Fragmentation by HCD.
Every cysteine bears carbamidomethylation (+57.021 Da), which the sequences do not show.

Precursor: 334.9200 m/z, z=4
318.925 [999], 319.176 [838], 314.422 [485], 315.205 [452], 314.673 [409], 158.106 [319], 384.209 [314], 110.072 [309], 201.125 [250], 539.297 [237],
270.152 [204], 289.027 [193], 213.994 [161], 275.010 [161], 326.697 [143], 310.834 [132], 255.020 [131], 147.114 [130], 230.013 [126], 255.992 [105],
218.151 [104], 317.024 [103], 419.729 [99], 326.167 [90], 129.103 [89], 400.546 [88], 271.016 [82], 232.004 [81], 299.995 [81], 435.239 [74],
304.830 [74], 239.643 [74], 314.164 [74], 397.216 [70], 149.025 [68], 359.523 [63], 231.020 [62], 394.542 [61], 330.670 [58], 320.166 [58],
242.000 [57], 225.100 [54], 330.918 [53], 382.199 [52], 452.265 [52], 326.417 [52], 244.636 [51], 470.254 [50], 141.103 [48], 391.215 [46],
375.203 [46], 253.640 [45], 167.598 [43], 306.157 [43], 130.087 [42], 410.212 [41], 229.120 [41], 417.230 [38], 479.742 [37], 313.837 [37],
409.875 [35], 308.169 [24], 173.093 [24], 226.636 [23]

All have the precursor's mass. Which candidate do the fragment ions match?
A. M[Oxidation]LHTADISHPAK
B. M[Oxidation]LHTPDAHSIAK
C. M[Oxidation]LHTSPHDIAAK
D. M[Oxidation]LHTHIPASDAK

Option A.

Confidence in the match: 90%
Marked peaks:
147.114: y1 +K
218.151: y2 +A
315.205: y3 +P
158.106: y3++
452.265: y4 +H
226.636: y4++
539.297: y5 +S
270.152: y5++
326.697: y6++ +I
384.209: y7++ +D
419.729: y8++ +A
470.254: y9++ +T
313.837: y9+++
359.523: y10+++ +H
397.216: y11+++ +L
129.103: y1-H2O
130.087: y1-NH3
201.125: y2-NH3
435.239: y4-NH3
375.203: y7-H2O++
318.925: precursor-CH4SO++++
330.670: precursor-NH3++++
306.157: internal HPA
110.072: Imm-H
319.176: precursor-CH4SO++++ iso1
330.918: precursor-NH3++++ iso1